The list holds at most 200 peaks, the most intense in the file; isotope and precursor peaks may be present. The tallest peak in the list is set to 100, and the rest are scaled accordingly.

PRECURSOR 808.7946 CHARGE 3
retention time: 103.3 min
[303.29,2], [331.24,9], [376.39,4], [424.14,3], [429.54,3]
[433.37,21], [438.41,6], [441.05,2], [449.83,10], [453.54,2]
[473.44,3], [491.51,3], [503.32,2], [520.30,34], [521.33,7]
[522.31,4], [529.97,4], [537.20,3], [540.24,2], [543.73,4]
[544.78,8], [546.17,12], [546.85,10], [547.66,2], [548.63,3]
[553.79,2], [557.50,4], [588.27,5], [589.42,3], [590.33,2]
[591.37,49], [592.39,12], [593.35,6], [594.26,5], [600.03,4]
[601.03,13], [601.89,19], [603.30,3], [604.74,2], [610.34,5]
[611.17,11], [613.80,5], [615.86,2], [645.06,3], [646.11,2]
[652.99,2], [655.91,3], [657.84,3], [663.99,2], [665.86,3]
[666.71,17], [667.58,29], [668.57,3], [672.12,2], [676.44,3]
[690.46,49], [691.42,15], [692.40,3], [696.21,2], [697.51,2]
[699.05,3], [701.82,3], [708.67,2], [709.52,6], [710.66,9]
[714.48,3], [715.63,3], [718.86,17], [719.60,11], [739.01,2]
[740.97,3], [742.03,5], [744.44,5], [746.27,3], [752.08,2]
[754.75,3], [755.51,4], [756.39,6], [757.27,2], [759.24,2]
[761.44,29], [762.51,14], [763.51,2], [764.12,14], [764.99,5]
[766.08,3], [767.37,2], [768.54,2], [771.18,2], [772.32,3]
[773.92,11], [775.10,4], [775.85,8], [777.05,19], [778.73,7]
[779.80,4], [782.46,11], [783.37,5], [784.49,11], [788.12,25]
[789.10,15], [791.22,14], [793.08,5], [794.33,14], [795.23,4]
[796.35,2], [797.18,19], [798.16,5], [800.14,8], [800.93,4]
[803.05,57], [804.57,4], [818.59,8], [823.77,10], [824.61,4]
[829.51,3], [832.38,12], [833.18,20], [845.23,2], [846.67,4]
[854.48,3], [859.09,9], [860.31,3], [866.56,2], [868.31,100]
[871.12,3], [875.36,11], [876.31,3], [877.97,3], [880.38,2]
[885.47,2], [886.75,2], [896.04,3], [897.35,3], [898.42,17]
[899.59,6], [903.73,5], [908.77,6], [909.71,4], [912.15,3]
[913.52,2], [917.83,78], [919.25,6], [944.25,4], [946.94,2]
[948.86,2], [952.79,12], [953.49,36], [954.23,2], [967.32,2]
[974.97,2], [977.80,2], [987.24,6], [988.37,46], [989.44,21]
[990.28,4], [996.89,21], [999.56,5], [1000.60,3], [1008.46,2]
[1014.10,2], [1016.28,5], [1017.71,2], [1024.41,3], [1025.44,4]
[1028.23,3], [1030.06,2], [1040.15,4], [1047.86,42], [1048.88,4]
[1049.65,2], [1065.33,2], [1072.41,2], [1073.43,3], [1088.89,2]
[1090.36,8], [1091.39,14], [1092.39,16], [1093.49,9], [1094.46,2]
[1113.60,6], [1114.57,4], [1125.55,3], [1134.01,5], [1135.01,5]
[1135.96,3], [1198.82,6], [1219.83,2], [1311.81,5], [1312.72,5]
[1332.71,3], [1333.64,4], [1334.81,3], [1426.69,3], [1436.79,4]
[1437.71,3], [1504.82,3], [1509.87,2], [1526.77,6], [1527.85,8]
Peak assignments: 433.37 [y2 +GK[TMT6plex]], 520.30 [y3 +S], 591.37 [y4 +A], 690.46 [y5 +V], 761.44 [y6 +A], 898.42 [y7 +H], 449.83 [y7(2+)], 999.56 [y8 +T], 1113.60 [y9 +N], 1436.79 [y12 +PLL], 718.86 [y12(2+)], 666.71 [y17(3+)], 1047.86 [y18(2+) +P], 331.24 [b1 +[TMT6plex]-T], 588.27 [b3 +PC[Carbamidomethyl]], 988.37 [b7], 1311.81 [b10 +PLL], 1526.77 [b12 +NT], 764.12 [b12(2+)], 868.31 [b14(2+) +HA], 917.83 [b15(2+) +V], 953.49 [b16(2+) +A], 996.89 [b17(2+) +S], 859.09 [b14-18(2+)], 832.38 [b13(2+) or y14(2+)], 875.36 [b6 or y15(2+)], 803.05 [parent-18(3+)], 521.33 [y3 isotope], 592.39 [y4 isotope], 691.42 [y5 isotope], 762.51 [y6 isotope], 899.59 [y7 isotope], 989.44 [b7 isotope], 1000.60 [y8 isotope], 1114.57 [y9 isotope], 1312.72 [b10 isotope], 1437.71 [y12 isotope]
Possible identities:
  [TMT6plex]-TPC[Carbamidomethyl]SSLLPLLNTHAVASGK[TMT6plex] (0.99)
Mods: a TMT 6/10/11-plex tag on the N-terminus, carbamidomethylation on C3 and a TMT 6/10/11-plex tag on K19
Formula: C101[13C]8H184N26[15N]2O31S
Calculated mass: 2423.3612 Da
Share of listed intensity explained: 49%
Bonds covered: 12 of 18
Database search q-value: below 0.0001
Source protein: SPATS2-like protein (Spats2l, Q91WJ7)
Location: 365-383

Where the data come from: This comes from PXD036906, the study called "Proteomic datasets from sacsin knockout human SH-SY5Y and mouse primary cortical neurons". Species of origin: Mus musculus. Proteins were subjected to digestion with trypsin. The data were collected using CID fragmentation. Fragments were measured at unit resolution, so match them within 0.5 m/z.